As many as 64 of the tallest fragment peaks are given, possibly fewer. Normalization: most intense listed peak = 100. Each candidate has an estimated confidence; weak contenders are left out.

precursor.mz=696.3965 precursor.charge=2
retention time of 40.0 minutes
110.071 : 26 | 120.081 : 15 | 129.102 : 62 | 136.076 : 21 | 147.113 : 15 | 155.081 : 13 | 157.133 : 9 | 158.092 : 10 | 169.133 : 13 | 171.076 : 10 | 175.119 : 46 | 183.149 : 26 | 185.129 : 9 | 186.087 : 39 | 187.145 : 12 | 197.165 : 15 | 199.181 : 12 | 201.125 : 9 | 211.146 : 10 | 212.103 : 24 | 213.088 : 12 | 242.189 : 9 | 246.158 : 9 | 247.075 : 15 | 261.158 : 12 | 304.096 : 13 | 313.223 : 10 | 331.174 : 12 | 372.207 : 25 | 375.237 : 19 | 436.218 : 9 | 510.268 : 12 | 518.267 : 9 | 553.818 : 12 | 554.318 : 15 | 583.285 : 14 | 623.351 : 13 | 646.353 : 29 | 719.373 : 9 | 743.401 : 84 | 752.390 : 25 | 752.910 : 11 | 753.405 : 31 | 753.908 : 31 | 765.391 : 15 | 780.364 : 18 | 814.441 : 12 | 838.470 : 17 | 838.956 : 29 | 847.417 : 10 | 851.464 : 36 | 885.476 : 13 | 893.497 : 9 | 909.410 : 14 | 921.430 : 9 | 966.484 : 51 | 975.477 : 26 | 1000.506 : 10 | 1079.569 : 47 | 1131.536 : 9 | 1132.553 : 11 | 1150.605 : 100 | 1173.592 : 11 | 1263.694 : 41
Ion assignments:
y(1) +R	175.12
y(4) +ATY	510.27
y(5) +I	623.35
y(6) +E	752.39
y(7) +V	851.46
y(8) +D	966.48
y(9) +L	1079.57
y(10) +A	1150.61
y(11) +L	1263.69
b(2) +KL	242.19
b(3) +A	313.22
y(1)-NH3	158.09
Y immonium	136.08
Proposed peptide: KLALDVEIATYR (prob. 99%)
Mods: none; Error: -2.6 ppm; Neutral mass: 1390.778 Da; Cleavage: one end was not made by the enzyme

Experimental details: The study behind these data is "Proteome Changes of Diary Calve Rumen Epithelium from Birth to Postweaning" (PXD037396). The sample was obtained from Bos taurus. Experimental condition: strain: Holstein; material: rumen epithelium. Proteins were subjected to digestion with trypsin. Spectra were acquired by HCD fragmentation; the instrument was Q Exactive HF.